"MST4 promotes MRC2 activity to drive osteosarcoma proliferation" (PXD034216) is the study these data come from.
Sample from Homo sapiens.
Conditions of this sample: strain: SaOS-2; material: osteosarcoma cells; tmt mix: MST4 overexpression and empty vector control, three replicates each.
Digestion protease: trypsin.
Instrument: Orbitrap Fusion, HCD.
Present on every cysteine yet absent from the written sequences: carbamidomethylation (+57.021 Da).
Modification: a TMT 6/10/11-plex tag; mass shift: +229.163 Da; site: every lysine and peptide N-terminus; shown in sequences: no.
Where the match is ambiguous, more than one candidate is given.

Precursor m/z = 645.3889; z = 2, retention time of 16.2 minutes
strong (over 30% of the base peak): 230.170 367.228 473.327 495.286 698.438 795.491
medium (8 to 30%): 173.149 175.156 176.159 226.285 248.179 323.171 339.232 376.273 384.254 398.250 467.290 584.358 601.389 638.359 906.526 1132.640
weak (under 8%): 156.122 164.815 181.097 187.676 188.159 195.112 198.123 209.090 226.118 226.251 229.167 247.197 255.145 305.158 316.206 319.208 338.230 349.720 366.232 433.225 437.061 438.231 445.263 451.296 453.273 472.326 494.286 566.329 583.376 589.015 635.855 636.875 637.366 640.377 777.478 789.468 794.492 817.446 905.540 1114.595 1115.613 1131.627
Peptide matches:
  HQPPQPK	near certain, 99%
PTMs: only the fixed ones; Formula: C53[13C]8H98N14[15N]2O14; Mass error: -1.9 ppm; Matched intensity: 75%; Bonds covered: 6 of 6; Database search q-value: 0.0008; Neutral mass: 1288.763 Da
Identified fragments: 195.112 PP internal, 198.123 QP-CO internal, 226.118 QP internal, 230.170 intact tag, 323.171 QPP internal, 339.232 a(1), 349.720 y(4)²⁺, 367.228 b(1), 376.273 y(1), 398.250 y(5)²⁺, 467.290 a(2), 473.327 y(2), 495.286 b(2), 583.376 y(3)-H2O, 584.358 y(3)-NH3, 601.389 y(3), 636.875 precursor-NH3²⁺, 698.438 y(4), 795.491 y(5), 817.446 b(5), 906.526 y(6)-NH3